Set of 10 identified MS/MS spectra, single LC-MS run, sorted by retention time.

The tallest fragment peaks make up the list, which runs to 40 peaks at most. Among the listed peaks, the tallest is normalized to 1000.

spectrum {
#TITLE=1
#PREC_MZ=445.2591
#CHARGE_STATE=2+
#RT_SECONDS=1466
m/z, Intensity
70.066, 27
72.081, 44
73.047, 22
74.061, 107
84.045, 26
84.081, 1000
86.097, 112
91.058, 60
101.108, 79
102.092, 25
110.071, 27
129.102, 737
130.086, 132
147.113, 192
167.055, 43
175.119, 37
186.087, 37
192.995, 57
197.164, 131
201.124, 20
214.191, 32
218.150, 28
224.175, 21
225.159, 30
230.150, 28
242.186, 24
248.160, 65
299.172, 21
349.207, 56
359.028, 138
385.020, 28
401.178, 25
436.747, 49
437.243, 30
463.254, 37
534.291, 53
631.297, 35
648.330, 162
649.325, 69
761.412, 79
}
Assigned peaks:
147.113  y1
248.160  y2
349.207  y3
463.254  y4
534.291  y5
648.330  y6
761.412  y7
242.186  b2
129.102  y1-H2O
130.086  y1-NH3
230.150  y2-H2O
631.297  y6-NH3
224.175  b2-H2O
225.159  b2-NH3
101.108  a1
214.191  a2
436.747  precursor-NH3++
299.172  INA internal
401.178  NANT internal
74.061  immonium T
84.081  immonium K-NH3
86.097  immonium L/I
Proposed peptides: {"KINANTTK": "confident"}

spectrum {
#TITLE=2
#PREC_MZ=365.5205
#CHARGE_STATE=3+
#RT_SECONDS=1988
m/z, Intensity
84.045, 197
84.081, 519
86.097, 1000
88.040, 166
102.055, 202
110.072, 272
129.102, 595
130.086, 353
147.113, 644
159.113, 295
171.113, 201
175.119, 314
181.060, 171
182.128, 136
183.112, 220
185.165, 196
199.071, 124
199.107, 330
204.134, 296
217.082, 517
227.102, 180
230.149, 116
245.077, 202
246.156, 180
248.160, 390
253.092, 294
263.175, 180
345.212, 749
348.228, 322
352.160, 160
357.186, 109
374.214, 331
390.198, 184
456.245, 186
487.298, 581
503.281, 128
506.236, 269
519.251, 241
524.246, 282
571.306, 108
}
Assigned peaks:
147.113  y1
248.160  y2
345.212  y3
571.306  y5
352.160  b3
524.246  b5
129.102  y1-H2O
130.086  y1-NH3
230.149  y2-H2O
456.245  y4-H2O
506.236  b5-H2O
84.045  immonium E-H2O
84.081  immonium K-NH3
88.040  immonium D
102.055  immonium E
110.072  immonium H
Proposed peptides: {"VDHTAPEPTK": "confident"}

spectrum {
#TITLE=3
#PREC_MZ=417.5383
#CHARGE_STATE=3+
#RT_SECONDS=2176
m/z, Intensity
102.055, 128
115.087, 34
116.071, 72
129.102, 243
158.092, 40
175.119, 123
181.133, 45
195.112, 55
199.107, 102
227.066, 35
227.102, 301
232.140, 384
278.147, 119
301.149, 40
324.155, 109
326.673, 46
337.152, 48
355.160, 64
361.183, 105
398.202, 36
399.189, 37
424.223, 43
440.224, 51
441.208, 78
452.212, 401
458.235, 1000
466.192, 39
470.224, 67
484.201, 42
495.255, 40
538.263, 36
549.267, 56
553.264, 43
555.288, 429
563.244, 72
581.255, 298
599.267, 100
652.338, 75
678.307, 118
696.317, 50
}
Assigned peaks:
175.119  y1
232.140  y2
361.183  y3
458.235  y4
555.288  y5
278.147  y5++
652.338  y6
326.673  y6++
470.224  b4
599.267  b5
696.317  b6
158.092  y1-NH3
440.224  y4-H2O
441.208  y4-NH3
538.263  y5-NH3
495.255  y9-NH3++
227.066  b2-H2O
355.160  b3-H2O
452.212  b4-H2O
227.102  b4-NH3++
581.255  b5-H2O
678.307  b6-H2O
102.055  a1
195.112  PP internal
324.155  PEP internal
Proposed peptides: {"EDKPEPPPEGR": "confident"}

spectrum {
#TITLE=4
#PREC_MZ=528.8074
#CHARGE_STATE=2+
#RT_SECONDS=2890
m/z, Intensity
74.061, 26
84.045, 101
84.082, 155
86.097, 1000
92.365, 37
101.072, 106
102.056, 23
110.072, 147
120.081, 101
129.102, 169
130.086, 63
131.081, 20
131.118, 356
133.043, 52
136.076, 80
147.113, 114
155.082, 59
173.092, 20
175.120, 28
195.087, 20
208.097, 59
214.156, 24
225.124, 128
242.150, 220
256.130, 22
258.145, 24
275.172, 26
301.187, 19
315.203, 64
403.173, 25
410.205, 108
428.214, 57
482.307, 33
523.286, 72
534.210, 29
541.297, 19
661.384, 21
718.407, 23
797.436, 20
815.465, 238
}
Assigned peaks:
147.113  y1
275.172  y2
661.384  y6
718.407  y7
815.465  y8
242.150  b2
129.102  y1-H2O
130.086  y1-NH3
258.145  y2-NH3
225.124  b2-NH3
214.156  a2
155.082  PG internal
173.092  TA internal
256.130  PGT internal
428.214  PGTAT internal
541.297  PGTATI internal
74.061  immonium T
84.045  immonium Q-NH3
84.082  immonium K-NH3
86.097  immonium L/I
101.072  immonium Q
Proposed peptides: {"LQPGTATIQK": "confident"}

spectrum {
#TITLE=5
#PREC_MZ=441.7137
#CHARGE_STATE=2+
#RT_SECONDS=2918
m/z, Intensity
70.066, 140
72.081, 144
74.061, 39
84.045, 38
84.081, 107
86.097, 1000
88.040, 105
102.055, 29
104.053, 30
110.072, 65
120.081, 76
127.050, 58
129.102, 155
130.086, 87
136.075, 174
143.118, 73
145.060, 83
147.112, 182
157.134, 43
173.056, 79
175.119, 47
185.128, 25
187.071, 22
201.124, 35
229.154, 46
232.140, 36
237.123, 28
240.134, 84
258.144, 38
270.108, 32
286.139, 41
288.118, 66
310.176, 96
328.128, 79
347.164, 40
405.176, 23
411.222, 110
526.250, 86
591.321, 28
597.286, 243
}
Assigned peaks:
147.112  y1
310.176  y2
411.222  y3
526.250  y4
597.286  y5
173.056  b2
286.139  b3
129.102  y1-H2O
130.086  y1-NH3
88.040  a1
145.060  a2
258.144  a3
157.134  LA-CO internal
185.128  LA internal
187.071  AD internal
270.108  ADT-H2O internal
288.118  ADT internal
74.061  immonium T
84.081  immonium K-NH3
86.097  immonium L/I
136.075  immonium Y
Proposed peptides: {"DGLADTYK": "confident"}

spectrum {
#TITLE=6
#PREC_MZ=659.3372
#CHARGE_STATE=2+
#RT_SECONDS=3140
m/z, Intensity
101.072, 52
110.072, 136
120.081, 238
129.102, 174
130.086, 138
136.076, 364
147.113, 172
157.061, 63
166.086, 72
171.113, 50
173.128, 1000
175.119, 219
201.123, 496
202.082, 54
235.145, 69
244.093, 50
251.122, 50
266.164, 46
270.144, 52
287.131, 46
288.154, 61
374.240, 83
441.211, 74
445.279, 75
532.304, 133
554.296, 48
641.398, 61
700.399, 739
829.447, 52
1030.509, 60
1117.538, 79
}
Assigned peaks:
147.113  y1
374.240  y3
445.279  y4
532.304  y5
700.399  y7
829.447  y8
1030.509  y10
1117.538  y11
201.123  b2
288.154  b3
129.102  y1-H2O
130.086  y1-NH3
270.144  b3-H2O
173.128  a2
202.082  SN internal
244.093  NE internal
441.211  PASAN internal
554.296  PASANI internal
Proposed peptides: {"SLSSNEPASANIK": "confident"}

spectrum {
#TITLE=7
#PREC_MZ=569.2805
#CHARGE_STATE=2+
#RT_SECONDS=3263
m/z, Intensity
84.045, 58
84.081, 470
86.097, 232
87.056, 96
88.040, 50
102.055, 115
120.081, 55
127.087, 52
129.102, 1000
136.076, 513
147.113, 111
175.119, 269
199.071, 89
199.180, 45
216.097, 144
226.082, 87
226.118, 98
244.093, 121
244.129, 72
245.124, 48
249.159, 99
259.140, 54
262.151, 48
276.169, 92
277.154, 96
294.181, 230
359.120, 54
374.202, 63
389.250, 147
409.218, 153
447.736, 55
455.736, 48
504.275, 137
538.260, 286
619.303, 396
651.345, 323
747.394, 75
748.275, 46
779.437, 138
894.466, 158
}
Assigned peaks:
175.119  y1
262.151  y2
409.218  y3
538.260  y4
651.345  y5
779.437  y6
894.466  y7
447.736  y7++
244.093  b2
359.120  b3
245.124  y2-NH3
226.082  b2-H2O
87.056  a1
216.097  a2
84.045  immonium E-H2O
84.081  immonium K-NH3
86.097  immonium L/I
88.040  immonium D
102.055  immonium E
120.081  immonium F
Proposed peptides: {"NEDKLEFSR": "confident"}

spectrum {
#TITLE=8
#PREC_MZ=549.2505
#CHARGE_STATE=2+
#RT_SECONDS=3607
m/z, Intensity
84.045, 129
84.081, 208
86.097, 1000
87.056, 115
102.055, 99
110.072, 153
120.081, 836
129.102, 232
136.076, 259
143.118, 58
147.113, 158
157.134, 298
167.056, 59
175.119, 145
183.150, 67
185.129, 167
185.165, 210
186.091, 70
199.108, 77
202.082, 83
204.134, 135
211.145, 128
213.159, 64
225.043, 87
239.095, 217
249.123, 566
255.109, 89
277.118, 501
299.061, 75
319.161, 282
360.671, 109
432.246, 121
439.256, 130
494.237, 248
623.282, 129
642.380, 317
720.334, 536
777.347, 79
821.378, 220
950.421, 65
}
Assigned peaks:
175.119  y1
494.237  y4
623.282  y5
720.334  y6
360.671  y6++
821.378  y7
950.421  y8
277.118  b2
249.123  a2
84.045  immonium E-H2O
102.055  immonium E
120.081  immonium F
Proposed peptides: {"FETPETMSR": "confident"}

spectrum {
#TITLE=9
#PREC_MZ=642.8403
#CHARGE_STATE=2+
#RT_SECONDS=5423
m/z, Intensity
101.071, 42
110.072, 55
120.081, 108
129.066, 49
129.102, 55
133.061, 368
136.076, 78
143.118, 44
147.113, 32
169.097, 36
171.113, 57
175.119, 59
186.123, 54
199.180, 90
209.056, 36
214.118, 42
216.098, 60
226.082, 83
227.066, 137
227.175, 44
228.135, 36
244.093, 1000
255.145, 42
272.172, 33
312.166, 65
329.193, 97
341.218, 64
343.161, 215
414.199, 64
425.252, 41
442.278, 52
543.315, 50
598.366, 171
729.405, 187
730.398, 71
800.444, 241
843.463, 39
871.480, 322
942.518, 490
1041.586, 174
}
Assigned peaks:
175.119  y1
272.172  y2
329.193  y3
442.278  y4
598.366  y6
729.405  y7
800.444  y8
871.480  y9
942.518  y10
1041.586  y11
244.093  b2
343.161  b3
414.199  b4
255.145  y2-NH3
312.166  y3-NH3
425.252  y4-NH3
226.082  b2-H2O
227.066  b2-NH3
216.098  a2
143.118  VA-CO internal
171.113  VA internal
214.118  AAA internal
228.135  QV internal
101.071  immonium Q
Proposed peptides: {"DQVAAAMGVLGPR": "confident"}

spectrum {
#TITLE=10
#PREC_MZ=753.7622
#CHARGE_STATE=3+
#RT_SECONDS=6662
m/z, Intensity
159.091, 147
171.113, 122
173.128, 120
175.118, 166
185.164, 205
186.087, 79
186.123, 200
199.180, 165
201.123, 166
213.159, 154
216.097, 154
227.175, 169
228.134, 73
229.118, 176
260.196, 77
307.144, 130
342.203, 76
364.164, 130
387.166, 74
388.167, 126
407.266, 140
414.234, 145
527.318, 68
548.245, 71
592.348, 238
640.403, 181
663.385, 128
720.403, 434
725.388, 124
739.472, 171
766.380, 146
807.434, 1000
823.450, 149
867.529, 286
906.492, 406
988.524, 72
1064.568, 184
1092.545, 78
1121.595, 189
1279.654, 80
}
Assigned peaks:
260.196  y2
407.266  y3
592.348  y5
663.385  y6
720.403  y7
807.434  y8
906.492  y9
1064.568  y11
1121.595  y12
1279.654  y14
725.388  y16++
186.123  b2
414.234  b4
527.318  b5
640.403  b6
739.472  b7
867.529  b9
171.113  VA internal
173.128  TV-CO internal
185.164  LV-CO internal
186.087  GQ internal
199.180  IL-CO internal
201.123  TV internal
213.159  LV internal
216.097  GTG internal
227.175  IL internal
228.134  VAG internal
229.118  ID internal
342.203  IDI internal
Proposed peptides: {"GKIDILVAGIGTGGTVSGAGQFLK": "confident"}

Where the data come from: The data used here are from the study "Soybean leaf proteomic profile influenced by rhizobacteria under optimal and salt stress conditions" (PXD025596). Source organism: Glycine max. Leaf protein extracted with a plant total protein kit after methanol/acetone washes, tryptic digestion, shotgun LC-MS/MS on Orbitrap, Mascot search against soybean RefSeq. Sample conditions: material: leaf; setting: growth chamber, vermiculite; time: 28 days after planting. Cleavage enzyme: trypsin. Recorded on Q Exactive HF.